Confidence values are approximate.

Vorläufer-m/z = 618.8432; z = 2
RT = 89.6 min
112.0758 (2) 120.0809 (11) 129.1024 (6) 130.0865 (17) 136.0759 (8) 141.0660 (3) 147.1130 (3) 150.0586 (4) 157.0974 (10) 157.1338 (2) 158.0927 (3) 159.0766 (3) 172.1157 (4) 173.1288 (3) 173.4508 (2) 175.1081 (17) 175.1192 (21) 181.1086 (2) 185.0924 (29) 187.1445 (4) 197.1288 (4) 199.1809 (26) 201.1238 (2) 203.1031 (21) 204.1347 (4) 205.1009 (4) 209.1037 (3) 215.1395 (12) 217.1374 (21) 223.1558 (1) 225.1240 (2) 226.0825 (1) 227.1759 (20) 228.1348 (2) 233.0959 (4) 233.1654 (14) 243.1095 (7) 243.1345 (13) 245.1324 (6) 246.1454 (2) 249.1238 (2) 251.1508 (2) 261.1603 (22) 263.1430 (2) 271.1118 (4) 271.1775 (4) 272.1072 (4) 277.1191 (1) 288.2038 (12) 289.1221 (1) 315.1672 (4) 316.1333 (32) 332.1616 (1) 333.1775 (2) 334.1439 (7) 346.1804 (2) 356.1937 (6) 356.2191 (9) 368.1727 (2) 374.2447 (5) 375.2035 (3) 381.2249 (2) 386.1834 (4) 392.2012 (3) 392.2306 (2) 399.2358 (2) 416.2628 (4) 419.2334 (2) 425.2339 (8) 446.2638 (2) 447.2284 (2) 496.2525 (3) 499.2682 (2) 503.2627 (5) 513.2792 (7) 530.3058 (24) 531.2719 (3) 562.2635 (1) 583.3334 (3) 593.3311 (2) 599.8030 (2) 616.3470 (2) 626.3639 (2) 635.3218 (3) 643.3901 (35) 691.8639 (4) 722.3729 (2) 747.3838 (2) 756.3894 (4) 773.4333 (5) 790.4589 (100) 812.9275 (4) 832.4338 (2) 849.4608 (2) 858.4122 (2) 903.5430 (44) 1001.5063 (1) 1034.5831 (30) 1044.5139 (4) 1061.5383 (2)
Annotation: immonium F (120.0809) | y1-17 (158.0927) | a2 (175.1081) | y1 (175.1192) | b2-18 (185.0924) | b2 (203.1031) | internal TM-28 (205.1009) | internal MI-28 (217.1374) | internal IN (228.1348) | internal TM (233.0959) | internal IF-28 (233.1654) | internal NQ (243.1095) | internal MI (245.1324) | internal IF (261.1603) | y2-17 (271.1775) | y2 (288.2038) | b3-18 (316.1333) | b3 (334.1439) | internal TMI (346.1804) | internal INQ (356.1937) | internal IFI (374.2447) | internal FIN (375.2035) | internal MIF (392.2012) | y3-17 (399.2358) | y3 (416.2628) | a4 (419.2334) | b4 (447.2284) | internal FINQ (503.2627) | y4-17 (513.2792) | y4 (530.3058) | y5-17 (626.3639) | y5 (643.3901) | y6-17 (773.4333) | y6 (790.4589) | y7 (903.5430) | y8 (1034.5831)
Shortlist:
1. TTMIFINQIR | 0.99
PTMs: none; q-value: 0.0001; From protein: Protein RecA (recA, Q8RFY0); Residues: 201-210; Protein's organism: Fusobacterium nucleatum; Observed mass: 1235.672 Da

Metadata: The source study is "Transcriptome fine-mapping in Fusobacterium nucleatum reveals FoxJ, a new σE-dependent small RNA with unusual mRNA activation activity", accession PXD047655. This one is from Fusobacterium nucleatum subsp. nucleatum ATCC 23726. The digesting enzyme was trypsin. Instrument and fragmentation method: Orbitrap Fusion, HCD.